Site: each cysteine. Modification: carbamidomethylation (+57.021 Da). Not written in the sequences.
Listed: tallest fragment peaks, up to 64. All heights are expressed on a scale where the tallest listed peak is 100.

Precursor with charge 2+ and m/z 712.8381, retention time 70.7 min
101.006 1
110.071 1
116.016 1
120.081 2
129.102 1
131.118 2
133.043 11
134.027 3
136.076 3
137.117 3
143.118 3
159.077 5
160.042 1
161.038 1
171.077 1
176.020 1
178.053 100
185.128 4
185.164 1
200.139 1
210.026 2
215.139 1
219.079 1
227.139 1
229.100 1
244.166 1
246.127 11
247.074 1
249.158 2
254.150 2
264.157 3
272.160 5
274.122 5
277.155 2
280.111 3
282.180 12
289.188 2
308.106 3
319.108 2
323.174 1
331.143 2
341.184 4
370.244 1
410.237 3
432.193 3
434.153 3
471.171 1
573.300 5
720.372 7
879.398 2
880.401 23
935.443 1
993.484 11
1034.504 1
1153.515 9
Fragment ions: 185.128 (y1 +R(+10)); 282.180 (y2 +P); 410.237 (y3 +Q); 573.300 (y4 +Y); 720.372 (y5 +F); 880.401 (y6 +C); 993.484 (y7 +I); 1153.515 (y8 +C); 159.077 (b2 +TG); 272.160 (b3 +I); 432.193 (b4 +C); 254.150 (b3-H2O); 244.166 (a3); 331.143 (int(GIC)); 434.153 (int(CIC)); 471.171 (int(CFY)); 120.081 (F immonium); 133.043 (C(cam) immonium); 136.076 (Y immonium)
Hits:
#1 TGICICFYQPR(+10), 99%
Modified residues: a heavy SILAC label on R11; Formula: C56[13C]6H95N13[15N]4O17S2; Taxon: Homo sapiens

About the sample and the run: The sample comes from Homo sapiens. Sample details: strain: HEK293; material: cells; extract: streptavidin pulldown; silac mix: light naive cells vs heavy SBP-tagged eIF4A1-expressing cells. Proteins were digested with trypsin. The mass spectrometer was Q Exactive.